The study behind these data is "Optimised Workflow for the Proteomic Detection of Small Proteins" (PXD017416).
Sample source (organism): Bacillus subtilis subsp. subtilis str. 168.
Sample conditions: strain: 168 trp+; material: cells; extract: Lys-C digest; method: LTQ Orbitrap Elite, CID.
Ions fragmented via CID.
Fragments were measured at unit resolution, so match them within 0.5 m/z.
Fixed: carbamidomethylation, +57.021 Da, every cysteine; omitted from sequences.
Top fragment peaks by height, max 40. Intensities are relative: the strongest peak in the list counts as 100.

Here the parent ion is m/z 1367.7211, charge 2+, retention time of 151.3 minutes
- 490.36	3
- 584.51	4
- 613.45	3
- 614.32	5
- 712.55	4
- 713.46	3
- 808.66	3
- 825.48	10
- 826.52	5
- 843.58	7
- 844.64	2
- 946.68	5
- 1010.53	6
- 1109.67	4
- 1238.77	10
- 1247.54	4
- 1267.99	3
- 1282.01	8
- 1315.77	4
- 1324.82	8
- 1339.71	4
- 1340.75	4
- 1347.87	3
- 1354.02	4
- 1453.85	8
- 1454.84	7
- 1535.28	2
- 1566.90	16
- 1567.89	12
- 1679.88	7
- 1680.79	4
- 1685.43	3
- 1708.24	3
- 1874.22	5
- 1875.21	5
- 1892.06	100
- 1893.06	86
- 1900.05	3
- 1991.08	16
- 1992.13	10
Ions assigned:
| m/z | ion |
|---|---|
| 490.36 | y4 |
| 825.48 | b9-H2O |
| 843.58 | b9 |
| 844.64 | b9 isotope |
| 946.68 | y16++ |
| 1010.53 | y8 |
| 1109.67 | y9 |
| 1238.77 | y10 |
| 1339.71 | y11 |
| 1340.75 | y11 isotope |
| 1453.85 | y12 |
| 1454.84 | y12 isotope |
| 1566.90 | y13 |
| 1567.89 | y13 isotope |
| 1679.88 | y14 |
| 1680.79 | y14 isotope |
| 1892.06 | y16 |
| 1893.06 | y16 isotope |
| 1991.08 | y17 |
| 1992.13 | y17 isotope |
What it could be:
1) IQGIGAGFVPDILNTEVYDEIFPVK (fairly high)
Elemental formula: C128H196N28O38; Calculated monoisotopic mass: 2733.4265 Da; Precursor error: +0.4 ppm; Explained intensity: 80%; Cleavages seen: 10 of 24; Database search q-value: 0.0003; Source protein: Cysteine synthase (cysK, P37887); Residues: 221-245; Species: Bacillus subtilis